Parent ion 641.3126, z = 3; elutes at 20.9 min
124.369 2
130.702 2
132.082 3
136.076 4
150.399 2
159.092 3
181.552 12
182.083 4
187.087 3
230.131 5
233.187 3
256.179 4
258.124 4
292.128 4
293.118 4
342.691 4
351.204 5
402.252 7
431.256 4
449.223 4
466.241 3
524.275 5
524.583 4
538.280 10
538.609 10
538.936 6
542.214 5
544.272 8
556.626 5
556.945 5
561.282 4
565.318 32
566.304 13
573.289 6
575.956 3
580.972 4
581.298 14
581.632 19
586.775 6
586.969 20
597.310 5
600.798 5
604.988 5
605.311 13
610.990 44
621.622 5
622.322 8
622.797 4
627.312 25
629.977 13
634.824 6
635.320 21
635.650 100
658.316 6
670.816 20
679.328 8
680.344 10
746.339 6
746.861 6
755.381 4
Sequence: AWRNRC(+57.02)QNRDVRQY
Confidence: fairly high
Lower-ranked matches: none close
Mods: carbamidomethylation on C6
Formula: C79H124N32O23S
Share of listed intensity explained: 40%
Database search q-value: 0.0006
Protein's organism: Homo sapiens
Precursor neutral mass: 1920.916 Da
Matched peaks: 182.08 y1; 466.24 y3; 565.32 y4; 680.34 y5; 258.12 b2; 342.69 b5^2; 679.33 b10^2; 293.12 y2-17; 449.22 y3-17; 746.34 y11-17^2; 670.82 b10-17^2; 230.13 a2; 635.32 prec-18^3; 635.65 prec-17^3; 136.08 Y immonium; 159.09 W immonium

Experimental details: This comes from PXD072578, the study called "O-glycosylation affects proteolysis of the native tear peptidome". This sample is of Homo sapiens origin. Conditions of this sample: material: tear fluid; extract: endogenous peptides (10 kDa filtrate). The samples were not digested with a protease. Peptides were fragmented with HCD and the spectra were recorded on Orbitrap Eclipse.